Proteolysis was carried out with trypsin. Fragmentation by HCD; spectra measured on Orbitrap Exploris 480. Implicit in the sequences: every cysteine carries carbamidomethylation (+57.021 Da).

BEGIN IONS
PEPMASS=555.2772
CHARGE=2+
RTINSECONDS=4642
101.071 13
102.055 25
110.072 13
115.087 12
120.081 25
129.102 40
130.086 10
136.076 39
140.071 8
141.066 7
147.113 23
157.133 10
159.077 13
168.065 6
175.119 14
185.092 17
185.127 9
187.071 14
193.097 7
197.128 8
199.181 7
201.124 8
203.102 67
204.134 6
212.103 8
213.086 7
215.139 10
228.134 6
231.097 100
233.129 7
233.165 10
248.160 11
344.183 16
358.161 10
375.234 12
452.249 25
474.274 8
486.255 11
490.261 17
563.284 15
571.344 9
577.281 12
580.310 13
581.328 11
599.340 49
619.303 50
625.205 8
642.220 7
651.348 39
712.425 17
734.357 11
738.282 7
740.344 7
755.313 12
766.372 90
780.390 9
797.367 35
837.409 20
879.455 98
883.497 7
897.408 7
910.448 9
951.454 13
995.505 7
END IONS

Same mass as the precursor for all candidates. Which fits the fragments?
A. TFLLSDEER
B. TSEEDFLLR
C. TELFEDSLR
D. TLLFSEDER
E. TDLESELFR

TELFEDSLR, labeled C.

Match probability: 99%
What each peak is:
102.055 immonium E
120.081 immonium F
175.119 y1
201.124 int. SL
203.102 a2
213.086 b2-H2O
231.097 b2
344.183 b3
375.234 y3
490.261 y4
619.303 y5
766.372 y6
879.455 y7
Another precursor seems to contribute: KLDEILNGEAQGFTK, 3+, precursor 554.96. Ions: y1 147.113, y2 248.160, y4 452.249, b4 486.255, y5 580.310, b5 599.340, y6 651.348, b6 712.425, y7 780.390, y8 837.409, y9 951.454